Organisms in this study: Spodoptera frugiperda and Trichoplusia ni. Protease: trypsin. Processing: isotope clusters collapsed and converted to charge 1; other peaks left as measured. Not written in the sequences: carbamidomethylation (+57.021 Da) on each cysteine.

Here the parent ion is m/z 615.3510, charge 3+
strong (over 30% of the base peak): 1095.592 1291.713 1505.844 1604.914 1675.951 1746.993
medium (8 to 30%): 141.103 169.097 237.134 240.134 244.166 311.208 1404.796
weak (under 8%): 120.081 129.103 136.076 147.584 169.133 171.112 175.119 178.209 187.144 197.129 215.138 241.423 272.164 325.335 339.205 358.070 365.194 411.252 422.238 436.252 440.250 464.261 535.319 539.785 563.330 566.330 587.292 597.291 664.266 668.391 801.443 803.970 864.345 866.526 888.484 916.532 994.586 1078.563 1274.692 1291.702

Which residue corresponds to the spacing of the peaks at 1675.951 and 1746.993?
The residue matching the gap of 71.042 is alanine (A), residue mass 71.037.

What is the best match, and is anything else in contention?
PAAVTLPVPALEERPQR [0.99]

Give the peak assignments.
1291.71 → y11
1505.84 → y13
1675.95 → y15
1746.99 → y16
1604.91 → y14
1095.59 → y9
1404.80 → y12
240.13 → b3
169.10 → b2
141.10 → a2
311.21 → a4
339.21 → b4
1078.56 → y9-NH3
197.13 → internal-PV
1274.69 → y11-NH3
440.25 → b5
422.24 → b5-H2O
535.32 → b6-H2O
169.13 → internal-PV-CO
539.79 → y9-NH3^2
175.12 → y1
187.14 → internal-TL-CO
171.11 → internal-AV
215.14 → internal-TL